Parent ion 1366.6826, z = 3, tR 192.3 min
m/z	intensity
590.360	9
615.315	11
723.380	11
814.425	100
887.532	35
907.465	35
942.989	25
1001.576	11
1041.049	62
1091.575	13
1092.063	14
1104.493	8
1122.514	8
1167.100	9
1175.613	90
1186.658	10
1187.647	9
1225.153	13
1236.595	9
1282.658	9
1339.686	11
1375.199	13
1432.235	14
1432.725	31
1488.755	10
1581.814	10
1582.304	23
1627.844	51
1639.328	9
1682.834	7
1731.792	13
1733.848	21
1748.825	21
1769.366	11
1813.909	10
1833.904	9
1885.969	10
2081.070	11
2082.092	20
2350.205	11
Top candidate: LFATEATSDWLNANN[+0.9840]VPATPVAWPSQEGQNPSLSSIRK (80%); LFATEATSDWLNAN[+0.9840]NVPATPVAWPSQEGQNPSLSSIRK (15%)
Assignments for the leading candidate:
- 590.360: y5
- 887.532: y8
- 1001.576: y9
- 1186.658: y11
- 1627.844: y15
- 814.425: y15++
- 1813.909: y16
- 907.465: y16++
- 942.989: y17++
- 2081.070: y19
- 1041.049: y19++
- 1091.575: y20++
- 2350.205: y22
- 1175.613: y22++
- 1225.153: y23++
- 1282.658: y24++
- 1339.686: y25++
- 1375.199: y26++
- 1432.235: y27++
- 1488.755: y28++
- 1581.814: y29++
- 1639.328: y30++
- 1682.834: y31++
- 1122.514: b10
- 1748.825: b16
- 1167.100: y22-NH3++
- 615.315: b6-H2O
- 1104.493: b10-H2O
- 1731.792: b16-NH3
- 1432.725: y27++ iso1
- 1582.304: y29++ iso1

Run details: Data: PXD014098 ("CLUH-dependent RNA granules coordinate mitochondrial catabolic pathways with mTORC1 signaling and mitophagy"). Organism(s): Mus musculus. Sample conditions: material: primary hepatocytes; genotype: liver-specific Cluh knockout. The peptides result from digestion with trypsin. Peptides were fragmented with HCD and the spectra were recorded on Q Exactive.